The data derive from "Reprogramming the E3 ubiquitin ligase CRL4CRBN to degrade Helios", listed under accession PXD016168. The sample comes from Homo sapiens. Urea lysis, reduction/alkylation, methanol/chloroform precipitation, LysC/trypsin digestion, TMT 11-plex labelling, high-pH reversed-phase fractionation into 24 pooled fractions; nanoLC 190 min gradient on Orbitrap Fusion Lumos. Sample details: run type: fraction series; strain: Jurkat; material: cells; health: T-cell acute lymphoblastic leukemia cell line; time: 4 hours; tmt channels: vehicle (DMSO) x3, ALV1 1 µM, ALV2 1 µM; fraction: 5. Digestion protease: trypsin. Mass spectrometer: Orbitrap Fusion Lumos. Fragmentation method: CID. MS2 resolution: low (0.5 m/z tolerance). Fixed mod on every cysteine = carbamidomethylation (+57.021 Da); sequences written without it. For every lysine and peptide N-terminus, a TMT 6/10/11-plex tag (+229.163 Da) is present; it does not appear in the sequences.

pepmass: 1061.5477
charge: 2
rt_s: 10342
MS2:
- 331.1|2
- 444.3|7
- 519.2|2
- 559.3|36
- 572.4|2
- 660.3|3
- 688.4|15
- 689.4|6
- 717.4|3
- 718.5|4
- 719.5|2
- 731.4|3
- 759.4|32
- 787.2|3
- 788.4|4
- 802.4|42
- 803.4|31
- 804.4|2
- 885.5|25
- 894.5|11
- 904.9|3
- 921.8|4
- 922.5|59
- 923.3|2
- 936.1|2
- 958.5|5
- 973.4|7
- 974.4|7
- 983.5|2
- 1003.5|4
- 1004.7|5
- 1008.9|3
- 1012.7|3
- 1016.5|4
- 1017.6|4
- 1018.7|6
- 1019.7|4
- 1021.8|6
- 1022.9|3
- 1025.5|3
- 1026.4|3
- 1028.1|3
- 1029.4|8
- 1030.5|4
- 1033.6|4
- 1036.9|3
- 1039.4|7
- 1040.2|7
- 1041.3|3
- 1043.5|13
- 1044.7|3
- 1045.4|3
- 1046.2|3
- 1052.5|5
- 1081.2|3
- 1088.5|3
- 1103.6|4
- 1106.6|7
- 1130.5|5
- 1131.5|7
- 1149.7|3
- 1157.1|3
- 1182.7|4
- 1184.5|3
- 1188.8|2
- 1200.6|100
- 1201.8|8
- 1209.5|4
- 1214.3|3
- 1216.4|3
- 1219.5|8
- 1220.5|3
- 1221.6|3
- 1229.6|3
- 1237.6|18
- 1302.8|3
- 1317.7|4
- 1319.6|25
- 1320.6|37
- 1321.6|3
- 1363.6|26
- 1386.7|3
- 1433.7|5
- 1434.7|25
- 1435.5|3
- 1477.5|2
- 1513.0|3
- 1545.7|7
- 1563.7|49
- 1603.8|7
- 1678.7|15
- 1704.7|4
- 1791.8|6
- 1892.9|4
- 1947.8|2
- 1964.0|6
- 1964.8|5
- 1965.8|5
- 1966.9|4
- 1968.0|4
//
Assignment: TIDEAYPSMPVGITGWR (confidence 99%)
Chemical formula: C93[13C]4H149N22[15N]O28S
Bonds covered: 12 of 16
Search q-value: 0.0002
Protein: Translation initiation factor IF-2, mitochondrial (MTIF2, P46199)
Protein positions: 406-422
Organism: Homo sapiens
Order not fixed by the main ion series: G12-I13, T14-R17
Peaks accounted for:
1200.6  y11
922.5  b6
1563.7  y14
559.3  b3
759.4  b5
1363.6  y12
885.5  y8
1434.7  y13
1237.6  b9
1678.7  y15
688.4  b4
894.5  a6
1219.5  b9-H2O
1106.6  b8
1545.7  y14-H2O
1603.8  b13
444.3  b2
1791.8  y16
689.4  y6
1052.5  parent-H2O²⁺
1433.7  b11
788.4  y7
1016.5  y9
1182.7  y11-H2O
1103.6  y10
731.4  a5
1435.5  y13 M+1
660.3  a4
1220.5  b9-H2O M+1
1088.5  b8-H2O
519.2  y4
923.3  b6 M+1
331.1  b1